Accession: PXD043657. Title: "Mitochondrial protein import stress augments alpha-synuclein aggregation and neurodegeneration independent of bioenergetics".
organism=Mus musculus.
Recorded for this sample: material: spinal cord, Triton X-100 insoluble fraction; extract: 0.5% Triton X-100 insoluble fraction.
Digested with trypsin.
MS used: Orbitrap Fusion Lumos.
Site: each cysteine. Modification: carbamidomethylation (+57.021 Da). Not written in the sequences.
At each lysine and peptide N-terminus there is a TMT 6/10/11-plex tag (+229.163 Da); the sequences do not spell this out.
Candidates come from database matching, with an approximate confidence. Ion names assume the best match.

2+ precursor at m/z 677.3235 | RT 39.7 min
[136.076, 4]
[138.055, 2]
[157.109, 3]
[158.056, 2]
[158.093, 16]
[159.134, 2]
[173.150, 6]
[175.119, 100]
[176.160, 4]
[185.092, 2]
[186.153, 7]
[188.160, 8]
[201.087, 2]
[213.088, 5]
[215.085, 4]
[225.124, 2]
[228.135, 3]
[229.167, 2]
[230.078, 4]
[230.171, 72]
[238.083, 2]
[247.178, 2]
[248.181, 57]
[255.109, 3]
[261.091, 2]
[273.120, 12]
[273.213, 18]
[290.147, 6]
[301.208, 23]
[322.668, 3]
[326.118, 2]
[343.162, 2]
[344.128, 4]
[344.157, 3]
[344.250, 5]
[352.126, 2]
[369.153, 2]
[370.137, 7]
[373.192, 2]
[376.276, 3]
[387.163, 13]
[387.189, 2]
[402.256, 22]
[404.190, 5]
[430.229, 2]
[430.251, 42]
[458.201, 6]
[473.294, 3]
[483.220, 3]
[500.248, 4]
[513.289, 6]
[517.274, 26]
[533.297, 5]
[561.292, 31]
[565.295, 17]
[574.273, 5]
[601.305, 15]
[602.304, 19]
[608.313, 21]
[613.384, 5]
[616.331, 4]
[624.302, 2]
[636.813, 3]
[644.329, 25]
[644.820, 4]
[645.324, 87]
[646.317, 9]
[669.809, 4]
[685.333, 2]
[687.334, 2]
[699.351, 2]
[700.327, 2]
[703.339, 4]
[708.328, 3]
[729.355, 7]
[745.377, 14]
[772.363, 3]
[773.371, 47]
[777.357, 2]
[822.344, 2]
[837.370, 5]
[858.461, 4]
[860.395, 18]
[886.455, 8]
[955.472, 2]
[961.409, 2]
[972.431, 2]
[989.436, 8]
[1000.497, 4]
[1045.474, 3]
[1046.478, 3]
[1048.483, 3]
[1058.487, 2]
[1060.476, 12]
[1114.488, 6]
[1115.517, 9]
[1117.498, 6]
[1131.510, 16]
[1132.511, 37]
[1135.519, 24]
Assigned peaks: 175.12 y1, 290.15 y2, 404.19 y3, 517.27 y4, 646.32 y5, 301.21 b1, 430.25 b2, 561.29 b3, 708.33 b4, 837.37 b5, 157.11 y1-H2O, 158.09 y1-NH3, 273.12 y2-NH3, 387.16 y3-NH3, 500.25 y4-NH3, 729.36 y6-CH4SO, 860.40 y7-CH4SO, 989.44 y8-CH4SO, 644.33 b4-CH4SO, 773.37 b5-CH4SO, 886.46 b6-CH4SO, 1000.50 b7-CH4SO, 1046.48 b7-H2O, 273.21 a1, 402.26 a2, 533.30 a3, 645.32 precursor-CH4SO++, 343.16 internal LND, 230.17 intact tag
Candidate: AEMM[+15.9949]ELNDR - probable, 85%; AEM[+15.9949]MELNDR - outside chance, 10%
Elemental formula: C51[13C]4H93N14[15N]O20S2
Calculated monoisotopic mass: 1352.6267 Da
Intensity explained: 59%
Backbone bonds with an ion: 8 of 8
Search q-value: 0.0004
Protein match: Glial fibrillary acidic protein (Gfap, P03995)
Taxon: Mus musculus
Neutral mass: 1352.632 Da
Order not fixed by the main ion series: none